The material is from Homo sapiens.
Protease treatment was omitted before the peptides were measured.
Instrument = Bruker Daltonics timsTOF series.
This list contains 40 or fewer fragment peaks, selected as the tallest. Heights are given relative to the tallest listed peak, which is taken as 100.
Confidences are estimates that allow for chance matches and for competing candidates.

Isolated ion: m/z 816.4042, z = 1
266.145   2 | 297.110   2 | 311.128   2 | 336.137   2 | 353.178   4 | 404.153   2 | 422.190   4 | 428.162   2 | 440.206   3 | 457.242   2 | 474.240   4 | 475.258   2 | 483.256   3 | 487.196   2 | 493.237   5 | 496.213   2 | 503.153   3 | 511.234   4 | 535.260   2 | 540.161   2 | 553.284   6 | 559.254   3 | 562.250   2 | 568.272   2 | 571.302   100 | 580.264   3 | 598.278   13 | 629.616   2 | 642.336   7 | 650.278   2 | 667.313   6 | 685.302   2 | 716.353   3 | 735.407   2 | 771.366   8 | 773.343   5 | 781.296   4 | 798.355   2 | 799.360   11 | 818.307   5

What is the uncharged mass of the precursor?
Neutral mass: 815.397 Da; formula: (m/z − 1.00728) × 1.

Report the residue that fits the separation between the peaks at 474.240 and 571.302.
It works out to 97.062, which fits proline (P) (residue mass 97.053).

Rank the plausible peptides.
SSAPPASSL (confidence 99%)

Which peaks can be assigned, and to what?
y6 571.302, b7 598.278, parent-NH3 799.360, y7 642.336, b8-H2O 667.313, y6-H2O 553.284, b6-H2O 493.237, b6 511.234, b5-H2O 422.190, y5 474.240, int. SAPP 353.178, b5 440.206, b7-H2O 580.264, parent-H2O 798.355, int. APP 266.145, b8 685.302

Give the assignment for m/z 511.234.
The m/z 511.234 peak is b6, meaning the first 6 residues (SSAPPA), charge 1+.

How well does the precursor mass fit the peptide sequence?
Taking 816.4098 as the calculated m/z, the error equals -6.8 ppm.